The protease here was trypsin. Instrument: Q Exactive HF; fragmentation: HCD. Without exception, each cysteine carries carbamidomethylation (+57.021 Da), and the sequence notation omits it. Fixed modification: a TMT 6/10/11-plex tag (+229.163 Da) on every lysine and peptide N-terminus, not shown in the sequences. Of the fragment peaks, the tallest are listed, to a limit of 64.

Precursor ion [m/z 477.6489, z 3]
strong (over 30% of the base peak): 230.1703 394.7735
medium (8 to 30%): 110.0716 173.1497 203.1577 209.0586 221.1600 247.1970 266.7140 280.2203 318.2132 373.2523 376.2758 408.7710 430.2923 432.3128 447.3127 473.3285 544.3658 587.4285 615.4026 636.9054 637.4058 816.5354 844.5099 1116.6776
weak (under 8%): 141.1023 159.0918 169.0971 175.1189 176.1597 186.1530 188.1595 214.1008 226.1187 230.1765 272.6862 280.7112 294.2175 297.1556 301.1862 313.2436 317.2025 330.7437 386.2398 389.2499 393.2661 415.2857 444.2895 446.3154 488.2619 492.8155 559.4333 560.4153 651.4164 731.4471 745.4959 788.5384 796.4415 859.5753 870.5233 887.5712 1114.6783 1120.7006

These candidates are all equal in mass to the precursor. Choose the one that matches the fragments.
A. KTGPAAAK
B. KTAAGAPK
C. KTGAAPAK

Which one? C, KTGAAPAK. Matched b and y ions stand at 8 for A, 9 for B and 15 for C.

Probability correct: 0.99
Fragment annotation:
m/z 230.1703: intact tag
m/z 544.3658: y3
m/z 376.2758: y1
m/z 408.7710: b4++
m/z 447.3127: y2
m/z 587.4285: b1
m/z 373.2523: b3++
m/z 615.4026: y4
m/z 816.5354: b4
m/z 844.5099: y7
m/z 444.2895: b5++
m/z 887.5712: b5
m/z 788.5384: a4
m/z 492.8155: b6++
m/z 297.1556: internal-GAAP
m/z 294.2175: b1++
m/z 859.5753: a5
m/z 559.4333: a1
m/z 272.6862: y3++
m/z 745.4959: b3